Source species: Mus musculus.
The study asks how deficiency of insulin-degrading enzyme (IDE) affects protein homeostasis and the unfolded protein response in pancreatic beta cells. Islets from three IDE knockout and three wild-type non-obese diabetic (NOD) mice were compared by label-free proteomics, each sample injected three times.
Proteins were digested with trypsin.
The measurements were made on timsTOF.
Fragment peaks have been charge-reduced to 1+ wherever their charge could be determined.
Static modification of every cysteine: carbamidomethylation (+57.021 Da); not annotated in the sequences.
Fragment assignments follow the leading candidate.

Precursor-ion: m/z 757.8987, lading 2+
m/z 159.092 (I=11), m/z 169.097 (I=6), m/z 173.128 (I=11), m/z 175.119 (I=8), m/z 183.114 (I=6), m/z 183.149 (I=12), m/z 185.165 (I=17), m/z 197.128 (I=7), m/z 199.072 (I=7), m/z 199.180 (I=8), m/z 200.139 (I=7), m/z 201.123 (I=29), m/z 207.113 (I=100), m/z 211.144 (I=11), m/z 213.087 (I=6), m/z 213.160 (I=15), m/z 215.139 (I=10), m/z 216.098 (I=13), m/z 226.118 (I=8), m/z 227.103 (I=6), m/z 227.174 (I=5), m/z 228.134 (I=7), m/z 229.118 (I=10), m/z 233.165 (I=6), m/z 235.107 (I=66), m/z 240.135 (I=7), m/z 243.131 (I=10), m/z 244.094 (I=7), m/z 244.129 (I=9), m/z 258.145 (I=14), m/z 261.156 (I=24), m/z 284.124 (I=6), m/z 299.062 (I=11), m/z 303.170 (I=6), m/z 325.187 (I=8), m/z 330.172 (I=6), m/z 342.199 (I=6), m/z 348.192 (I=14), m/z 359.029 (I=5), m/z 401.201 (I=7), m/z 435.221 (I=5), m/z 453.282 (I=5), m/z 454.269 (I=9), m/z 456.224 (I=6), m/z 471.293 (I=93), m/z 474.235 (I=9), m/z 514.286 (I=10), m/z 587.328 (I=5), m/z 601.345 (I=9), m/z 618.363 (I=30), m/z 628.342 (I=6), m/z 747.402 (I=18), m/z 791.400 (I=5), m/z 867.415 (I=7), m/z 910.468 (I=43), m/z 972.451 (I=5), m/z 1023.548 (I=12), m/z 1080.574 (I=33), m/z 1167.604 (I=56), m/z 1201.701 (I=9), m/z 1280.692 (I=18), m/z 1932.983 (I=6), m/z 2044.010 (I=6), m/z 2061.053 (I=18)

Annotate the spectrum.
261.156 → y(2)
471.293 → y(4)
618.363 → y(5)
747.402 → y(6)
910.468 → y(7)
1023.548 → y(8)
1080.574 → y(9)
1167.604 → y(10)
1280.692 → y(11)
235.107 → b(2)
348.192 → b(3)
435.221 → b(4)
244.129 → y(2)-NH3
453.282 → y(4)-H2O
454.269 → y(4)-NH3
474.235 → b(5)-H2O
207.113 → a(2)
173.128 → int(LS-CO)
183.114 → int(LS-H2O)
183.149 → int(PL-CO)
200.139 → int(LN-CO)
201.123 → int(LS)
211.144 → int(PL)
228.134 → int(LN)
240.135 → int(LSG-H2O)
258.145 → int(LSG)
325.187 → int(PLN)

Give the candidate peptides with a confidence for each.
SFLSGLYEFPLNK
Estimated probability: 0.99
Runners-up: n/a

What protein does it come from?
tRNA (adenine(58)-N(1))-methyltransferase non-catalytic subunit TRM6 (Trmt6, Q8CE96), residues 250 to 262.